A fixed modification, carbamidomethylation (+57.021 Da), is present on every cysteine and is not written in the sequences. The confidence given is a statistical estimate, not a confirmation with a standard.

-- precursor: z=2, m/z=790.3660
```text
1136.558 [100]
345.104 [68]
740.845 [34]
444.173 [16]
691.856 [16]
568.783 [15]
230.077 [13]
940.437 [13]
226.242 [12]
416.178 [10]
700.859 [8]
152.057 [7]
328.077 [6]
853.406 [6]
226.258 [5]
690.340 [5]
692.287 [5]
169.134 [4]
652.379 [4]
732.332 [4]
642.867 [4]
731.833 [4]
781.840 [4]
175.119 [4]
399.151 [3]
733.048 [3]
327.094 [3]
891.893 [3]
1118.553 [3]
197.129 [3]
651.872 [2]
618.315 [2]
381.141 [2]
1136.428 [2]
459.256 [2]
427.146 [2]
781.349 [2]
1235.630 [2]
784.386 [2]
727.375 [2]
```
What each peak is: 459.256 [y5]; 690.340 [y8]; 853.406 [y9]; 940.437 [y10]; 1136.558 [y12]; 568.783 [y12²⁺]; 1235.630 [y13]; 618.315 [y13²⁺]; 230.077 [b2]; 345.104 [b3]; 444.173 [b4]; 1118.553 [y12-H2O]; 327.094 [b3-H2O]; 328.077 [b3-NH3]; 427.146 [b4-NH3]; 416.178 [a4]; 169.134 [int(VP-CO)]; 197.129 [int(VP)]
Peptide: DNDVPVSYSGSGGPTK (0.90)
Formula: C66H102N18O27; Calculated mass: 1578.7162 Da; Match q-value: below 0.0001; Observed mass: 1578.717 Da; Order not shown by the fragments: D1-N2, P5-V6, S9-S11, G12-K16

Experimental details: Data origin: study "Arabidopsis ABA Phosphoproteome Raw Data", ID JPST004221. The sample analysed here came from Arabidopsis thaliana. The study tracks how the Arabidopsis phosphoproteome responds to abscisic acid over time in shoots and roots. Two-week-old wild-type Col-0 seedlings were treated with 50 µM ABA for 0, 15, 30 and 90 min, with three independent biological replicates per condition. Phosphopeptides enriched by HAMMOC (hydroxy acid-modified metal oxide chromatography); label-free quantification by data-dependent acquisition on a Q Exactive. Recorded for this sample: strain: Col-0; genotype: wild type; material: root; treatment: abscisic acid (ABA); dose: 50 µM; time: 0 min; extract: phosphopeptide enrichment (HAMMOC). Proteolysis: trypsin. Acquisition details: instrument Q Exactive, fragmentation HCD.